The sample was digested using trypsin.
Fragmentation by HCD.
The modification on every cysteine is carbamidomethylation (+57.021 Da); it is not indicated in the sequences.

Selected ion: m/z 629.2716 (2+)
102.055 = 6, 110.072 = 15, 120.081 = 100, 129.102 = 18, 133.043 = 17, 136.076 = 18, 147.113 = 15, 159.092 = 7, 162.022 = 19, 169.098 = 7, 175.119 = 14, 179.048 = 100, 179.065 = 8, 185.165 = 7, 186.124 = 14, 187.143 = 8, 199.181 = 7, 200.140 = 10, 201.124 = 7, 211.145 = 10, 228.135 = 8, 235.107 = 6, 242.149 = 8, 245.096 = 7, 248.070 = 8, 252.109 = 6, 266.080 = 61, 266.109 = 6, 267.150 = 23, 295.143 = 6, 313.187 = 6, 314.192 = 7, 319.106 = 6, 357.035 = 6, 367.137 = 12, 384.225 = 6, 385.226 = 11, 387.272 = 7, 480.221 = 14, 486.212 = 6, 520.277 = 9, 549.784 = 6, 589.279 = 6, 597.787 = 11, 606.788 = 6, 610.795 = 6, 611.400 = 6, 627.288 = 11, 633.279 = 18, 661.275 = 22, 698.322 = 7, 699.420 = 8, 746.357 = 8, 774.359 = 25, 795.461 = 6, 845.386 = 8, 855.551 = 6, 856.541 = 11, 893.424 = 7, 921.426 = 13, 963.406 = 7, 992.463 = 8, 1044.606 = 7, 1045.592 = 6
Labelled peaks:
| m/z | ion |
|---|---|
| 179.048 | y(1) |
| 266.080 | y(2) |
| 963.406 | y(8) |
| 295.143 | b(2) |
| 661.275 | b(5) |
| 774.359 | b(6) |
| 921.426 | b(7) |
| 992.463 | b(8) |
| 248.070 | y(2)-H2O |
| 319.106 | y(3)-H2O |
| 267.150 | a(2) |
| 633.279 | a(5) |
| 746.357 | a(6) |
| 252.109 | int(NH) |
| 367.137 | int(DNH) |
| 480.221 | int(DNHI) |
| 110.072 | imm. H |
| 120.081 | imm. F |
| 133.043 | imm. C(cam) |
Candidate peptides:
  FFDNHIFASC - very high, 99%
Mods: only the fixed ones
Calculated mass: 1256.5284 Da
Matched intensity: 55%
Cleavages seen: 6 of 9
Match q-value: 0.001
Observed mass: 1256.529 Da
Termini: one end was not made by the enzyme
Order not shown by the fragments: D3-H5